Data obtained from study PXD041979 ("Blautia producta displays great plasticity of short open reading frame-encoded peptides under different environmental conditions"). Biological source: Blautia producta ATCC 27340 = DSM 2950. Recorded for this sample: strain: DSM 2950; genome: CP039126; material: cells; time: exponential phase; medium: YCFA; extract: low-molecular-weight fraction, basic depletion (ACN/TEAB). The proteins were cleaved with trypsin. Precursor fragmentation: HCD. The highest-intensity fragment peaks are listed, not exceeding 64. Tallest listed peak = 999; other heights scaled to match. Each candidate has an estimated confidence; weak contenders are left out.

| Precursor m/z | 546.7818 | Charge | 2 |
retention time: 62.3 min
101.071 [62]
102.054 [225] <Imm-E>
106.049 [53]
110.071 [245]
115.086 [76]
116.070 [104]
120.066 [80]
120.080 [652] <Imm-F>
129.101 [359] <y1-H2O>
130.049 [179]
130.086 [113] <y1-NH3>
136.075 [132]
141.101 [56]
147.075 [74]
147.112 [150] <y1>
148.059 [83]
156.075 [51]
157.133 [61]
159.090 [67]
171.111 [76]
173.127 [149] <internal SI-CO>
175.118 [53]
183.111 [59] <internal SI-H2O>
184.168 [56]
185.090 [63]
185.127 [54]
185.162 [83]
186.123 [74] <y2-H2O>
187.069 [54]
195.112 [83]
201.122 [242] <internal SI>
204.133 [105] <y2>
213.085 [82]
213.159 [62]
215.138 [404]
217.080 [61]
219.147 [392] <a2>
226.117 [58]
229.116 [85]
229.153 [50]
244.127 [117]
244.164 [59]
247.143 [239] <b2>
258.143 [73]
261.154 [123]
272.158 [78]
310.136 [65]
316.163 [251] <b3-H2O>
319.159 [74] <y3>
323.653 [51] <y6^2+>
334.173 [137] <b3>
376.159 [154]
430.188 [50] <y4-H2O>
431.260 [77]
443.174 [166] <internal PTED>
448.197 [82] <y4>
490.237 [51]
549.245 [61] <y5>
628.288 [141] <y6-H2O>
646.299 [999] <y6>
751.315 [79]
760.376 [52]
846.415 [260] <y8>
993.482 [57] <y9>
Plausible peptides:
* VFSIPTEDGK	99%
Modified residues: none; Formula: C49H77N11O17; Theoretical neutral mass: 1091.5499 Da; Share of listed intensity explained: 59%; Protein's organism: Blautia producta; Order taken from the database: none